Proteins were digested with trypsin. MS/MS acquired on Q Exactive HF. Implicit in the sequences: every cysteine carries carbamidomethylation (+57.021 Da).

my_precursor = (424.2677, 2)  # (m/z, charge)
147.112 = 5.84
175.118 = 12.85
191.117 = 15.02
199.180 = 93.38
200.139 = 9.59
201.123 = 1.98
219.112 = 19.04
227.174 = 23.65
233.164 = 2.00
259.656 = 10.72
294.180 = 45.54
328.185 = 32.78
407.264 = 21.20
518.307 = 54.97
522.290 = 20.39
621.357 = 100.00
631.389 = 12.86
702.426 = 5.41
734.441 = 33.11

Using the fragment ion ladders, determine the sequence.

The 2+ precursor ion, m/z 424.2677, has neutral mass 846.521 Da.

y ions, from the C-terminus, starting at water plus a proton (19.018):
y1 147.112: +128.094 = K
y2 294.180: +147.068 = F
y3 407.264: +113.084 = L/I
y4 522.290: +115.026 = maybe D
y5 621.357: +99.067 = V
y6 734.441: +113.084 = L/I
Beyond the last y ion, up to the whole peptide (MH+): 113.09 = L/I

Sequence with mass gaps: LLV{115.026}LFK. L = Leu or Ile.

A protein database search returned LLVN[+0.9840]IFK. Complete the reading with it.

- N[+0.9840]: calculated 115.027, observed 115.026
The peptide's calculated mass is 846.521 Da.

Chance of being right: 0.99
Peak identities:
621.357,y(5)
199.180,a(2)
294.180,y(2)
734.441,y(6)
328.185,int(LVN[+0.9840])
227.174,b(2)
407.264,y(3)
522.290,y(4)
147.112,y(1)